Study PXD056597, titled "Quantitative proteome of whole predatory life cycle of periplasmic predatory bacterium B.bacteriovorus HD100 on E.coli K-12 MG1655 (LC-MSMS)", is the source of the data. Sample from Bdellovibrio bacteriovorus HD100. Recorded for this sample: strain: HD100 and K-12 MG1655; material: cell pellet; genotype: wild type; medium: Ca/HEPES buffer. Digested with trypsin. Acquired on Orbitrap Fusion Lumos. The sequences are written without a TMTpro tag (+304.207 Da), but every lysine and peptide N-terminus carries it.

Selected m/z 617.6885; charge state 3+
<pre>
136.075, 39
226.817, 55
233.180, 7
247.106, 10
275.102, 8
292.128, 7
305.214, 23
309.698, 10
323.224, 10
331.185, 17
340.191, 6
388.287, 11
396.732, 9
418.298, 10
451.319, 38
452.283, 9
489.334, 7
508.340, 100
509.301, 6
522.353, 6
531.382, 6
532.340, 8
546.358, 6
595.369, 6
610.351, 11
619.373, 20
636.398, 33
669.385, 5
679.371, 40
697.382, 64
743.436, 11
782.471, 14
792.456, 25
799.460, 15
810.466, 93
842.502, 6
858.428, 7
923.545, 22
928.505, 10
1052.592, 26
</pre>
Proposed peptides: {"FGTSLIEYQGK": "very high, 99%"}
Elemental formula: C73[13C]14H137N15[15N]4O24
Monoisotopic mass: 1850.0435 Da
Bond coverage: 10 of 10
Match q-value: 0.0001
Protein: Homoserine kinase (thrB, Q6MLG6)
Protein positions: 94-104
Residues the ladder does not order: none
Assigned peaks: imm Y 136.075; internal-YQ 292.128; tag ion 305.214; y1 451.319; b1 452.283; y2 508.340; b2 509.301; b3 610.351; y3-NH3 619.373; y3 636.398; a4 669.385; b4-H2O 679.371; b4 697.382; a5 782.471; b5-H2O 792.456; y4 799.460; b5 810.466; b6 923.545; y5 928.505; b7 1052.592